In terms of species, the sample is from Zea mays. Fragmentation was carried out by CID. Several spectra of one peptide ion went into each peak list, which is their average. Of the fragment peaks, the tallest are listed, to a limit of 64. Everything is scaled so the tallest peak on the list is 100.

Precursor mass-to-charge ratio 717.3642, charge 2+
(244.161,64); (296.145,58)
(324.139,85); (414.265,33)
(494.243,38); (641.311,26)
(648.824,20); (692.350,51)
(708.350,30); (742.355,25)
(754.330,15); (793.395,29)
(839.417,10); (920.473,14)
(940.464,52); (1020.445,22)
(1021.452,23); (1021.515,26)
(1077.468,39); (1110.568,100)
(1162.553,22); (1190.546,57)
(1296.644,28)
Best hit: HWGIFTYDGLPK
Est. probability: 0.99
Molecular formula: C70H96N16O17
Theoretical neutral mass: 1432.7139 Da
Cleavages seen: 8 of 11
Order taken from the database: G3-I4, Y7-D8, P11-K12
Ions assigned: 1110.568 -> y(10), 324.139 -> b(2), 244.161 -> y(2), 296.145 -> a(2), 1190.546 -> b(10), 940.464 -> y(8), 692.350 -> y(6), 1077.468 -> b(9), 494.243 -> b(4), 414.265 -> y(4), 708.350 -> prec-H2O++, 793.395 -> y(7), 1296.644 -> y(11), 641.311 -> b(5), 742.355 -> b(6), 1021.452 -> b(8) isotope, 1020.445 -> b(8), 1162.553 -> a(10), 648.824 -> y(11)++